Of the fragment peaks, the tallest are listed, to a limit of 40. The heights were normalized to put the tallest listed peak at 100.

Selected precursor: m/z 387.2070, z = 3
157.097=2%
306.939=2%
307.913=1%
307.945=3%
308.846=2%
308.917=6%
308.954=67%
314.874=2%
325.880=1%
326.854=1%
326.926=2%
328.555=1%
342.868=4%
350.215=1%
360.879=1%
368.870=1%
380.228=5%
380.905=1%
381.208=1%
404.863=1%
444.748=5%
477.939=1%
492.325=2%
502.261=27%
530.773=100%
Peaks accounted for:
| m/z | ion |
|---|---|
| 157.097 | b2 |
| 380.228 | y7++ |
| 444.748 | y8++ |
| 502.261 | y9++ |
| 530.773 | y10++ |
Plausible peptides: {"VGDEAQSKRGI": "high, 90%"}
Modified residues: none
Chemical formula: C47H82N16O18
Theoretical neutral mass: 1158.5993 Da
Mass error: -0.1 ppm
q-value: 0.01
Precursor neutral mass: 1158.599 Da
Residues the ladder does not order: A5-I11

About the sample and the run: Species sampled: Homo sapiens. Sample details: material: peripheral blood mononuclear cells; clinical group: acute myeloid leukemia; extract: HLA-bound peptides (immunoprecipitation). Proteolytic digestion was not part of the sample preparation. Fragmentation = CID.